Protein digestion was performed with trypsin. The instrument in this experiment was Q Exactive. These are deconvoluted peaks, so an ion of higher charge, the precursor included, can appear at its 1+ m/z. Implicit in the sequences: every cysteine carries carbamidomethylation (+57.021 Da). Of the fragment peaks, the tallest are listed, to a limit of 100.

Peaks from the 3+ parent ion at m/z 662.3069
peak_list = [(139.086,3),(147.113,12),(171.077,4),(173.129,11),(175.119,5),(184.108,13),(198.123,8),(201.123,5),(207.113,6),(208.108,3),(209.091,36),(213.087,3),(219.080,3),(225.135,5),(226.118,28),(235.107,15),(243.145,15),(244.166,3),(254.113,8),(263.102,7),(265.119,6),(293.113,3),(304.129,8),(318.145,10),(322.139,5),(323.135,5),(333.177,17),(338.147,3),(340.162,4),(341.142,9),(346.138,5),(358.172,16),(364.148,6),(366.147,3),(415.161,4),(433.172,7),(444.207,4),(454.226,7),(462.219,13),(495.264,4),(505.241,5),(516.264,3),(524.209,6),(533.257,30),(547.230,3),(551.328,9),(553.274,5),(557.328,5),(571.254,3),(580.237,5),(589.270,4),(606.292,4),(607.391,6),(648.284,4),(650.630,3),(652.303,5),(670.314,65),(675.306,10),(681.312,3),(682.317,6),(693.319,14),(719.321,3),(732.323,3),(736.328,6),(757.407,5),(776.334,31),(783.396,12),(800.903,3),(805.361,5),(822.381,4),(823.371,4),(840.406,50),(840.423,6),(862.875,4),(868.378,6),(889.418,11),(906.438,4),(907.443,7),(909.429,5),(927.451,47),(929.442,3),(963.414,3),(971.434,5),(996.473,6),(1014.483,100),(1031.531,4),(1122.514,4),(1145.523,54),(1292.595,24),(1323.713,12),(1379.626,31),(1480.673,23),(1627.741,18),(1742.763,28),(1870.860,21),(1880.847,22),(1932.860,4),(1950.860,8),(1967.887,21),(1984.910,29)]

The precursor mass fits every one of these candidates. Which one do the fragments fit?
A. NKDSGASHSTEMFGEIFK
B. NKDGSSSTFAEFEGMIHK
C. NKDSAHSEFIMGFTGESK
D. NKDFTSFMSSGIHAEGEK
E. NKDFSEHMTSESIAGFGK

Candidate D. Matched fragment ions of the b and y series: 6 for A, 6 for B, 6 for C, 22 for D and 8 for E.

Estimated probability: 99%
Marked peaks:
m/z 147.113: y1
m/z 171.077: b3-NH3++
m/z 207.113: internal-SF-CO
m/z 219.080: internal-MS
m/z 225.135: b2-H2O
m/z 226.118: b2-NH3
m/z 235.107: internal-SF
m/z 243.145: b2
m/z 263.102: internal-DF
m/z 333.177: y3
m/z 338.147: internal-HAE
m/z 340.162: b3-H2O
m/z 341.142: b3-NH3
m/z 346.138: internal-DFT-H2O
m/z 358.172: b3
m/z 364.148: internal-DFT
m/z 366.147: internal-SFM
m/z 444.207: y4-H2O
m/z 462.219: y4
m/z 505.241: b4
m/z 533.257: y5
m/z 606.292: b5
m/z 652.303: y6-H2O
m/z 670.314: y6
m/z 675.306: b6-H2O
m/z 681.312: y13-H2O++
m/z 693.319: b6
m/z 732.323: y14-NH3++
m/z 783.396: y7
m/z 805.361: y15-H2O++
m/z 822.381: b7-H2O
m/z 840.423: y8
m/z 862.875: y16-H2O++
m/z 927.451: y9
m/z 971.434: b8
m/z 996.473: y10-H2O
m/z 1014.483: y10
m/z 1145.523: y11
m/z 1292.595: y12
m/z 1379.626: y13
m/z 1480.673: y14
m/z 1627.741: y15
m/z 1742.763: y16
m/z 1870.860: y17
m/z 1984.910: precursor